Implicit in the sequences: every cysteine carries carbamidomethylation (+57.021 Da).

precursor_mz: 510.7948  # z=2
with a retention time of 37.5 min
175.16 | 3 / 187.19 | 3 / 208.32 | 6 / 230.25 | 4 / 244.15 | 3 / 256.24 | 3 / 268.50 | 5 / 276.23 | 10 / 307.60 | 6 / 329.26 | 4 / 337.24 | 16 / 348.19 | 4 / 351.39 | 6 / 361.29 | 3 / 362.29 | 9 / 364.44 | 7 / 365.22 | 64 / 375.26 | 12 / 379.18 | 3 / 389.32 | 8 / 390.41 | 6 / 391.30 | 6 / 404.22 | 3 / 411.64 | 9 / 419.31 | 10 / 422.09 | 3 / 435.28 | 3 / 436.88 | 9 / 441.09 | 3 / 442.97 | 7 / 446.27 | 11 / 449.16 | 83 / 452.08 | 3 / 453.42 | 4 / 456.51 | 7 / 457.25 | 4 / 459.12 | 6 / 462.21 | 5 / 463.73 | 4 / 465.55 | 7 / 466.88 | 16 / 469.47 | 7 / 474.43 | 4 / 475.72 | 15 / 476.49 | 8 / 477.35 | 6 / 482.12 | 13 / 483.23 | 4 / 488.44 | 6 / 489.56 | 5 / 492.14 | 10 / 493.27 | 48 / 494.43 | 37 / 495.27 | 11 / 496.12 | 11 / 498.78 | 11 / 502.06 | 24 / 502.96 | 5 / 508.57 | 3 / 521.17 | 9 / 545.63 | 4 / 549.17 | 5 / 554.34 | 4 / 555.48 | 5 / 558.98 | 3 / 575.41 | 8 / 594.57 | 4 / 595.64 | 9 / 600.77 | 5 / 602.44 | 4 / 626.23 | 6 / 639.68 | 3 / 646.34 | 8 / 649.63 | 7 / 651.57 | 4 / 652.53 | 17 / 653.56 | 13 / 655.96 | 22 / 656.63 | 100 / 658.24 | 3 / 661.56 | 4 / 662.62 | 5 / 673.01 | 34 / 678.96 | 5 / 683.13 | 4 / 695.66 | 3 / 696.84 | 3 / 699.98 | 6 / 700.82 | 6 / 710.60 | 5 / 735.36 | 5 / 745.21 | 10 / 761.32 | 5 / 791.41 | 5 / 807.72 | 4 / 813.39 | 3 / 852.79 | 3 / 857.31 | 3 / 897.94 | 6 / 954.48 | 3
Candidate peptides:
- [-17.0265]-QPGVPLAVTR 90%
Modifications: cyclisation to pyroglutamate on the N-terminus
Elemental formula: C46H77N13O13
Bonds covered: 6 of 9
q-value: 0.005
Identified fragments: 175.16 y(1), 276.23 y(2), 375.26 y(3), 446.27 y(4), 656.63 y(6), 365.22 b(4), 462.21 b(5), 575.41 b(6), 646.34 b(7), 348.19 b(4)-17, 337.24 a(4), 502.06 precursor-18^2

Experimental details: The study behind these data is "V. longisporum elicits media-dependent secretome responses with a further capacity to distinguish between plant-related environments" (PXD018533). Sample species: Verticillium longisporum. Supernatant proteins precipitated with TCA/acetone, separated by 12% SDS-PAGE, lanes cut into ten slices, in-gel trypsin digestion; C18 PepMap nano-LC with LTQ Velos Pro MS/MS; Proteome Discoverer Sequest/Mascot search, spectral counting. Conditions of this sample: strain: Vl43; material: culture supernatant (exoproteome); medium: simulated xylem medium; time: 4 days in test medium after 4 days pre-culture. Proteolysis was carried out with trypsin. Instrument: LTQ Orbitrap Velos, CID. Expect fragment mass errors of up to 0.5 m/z.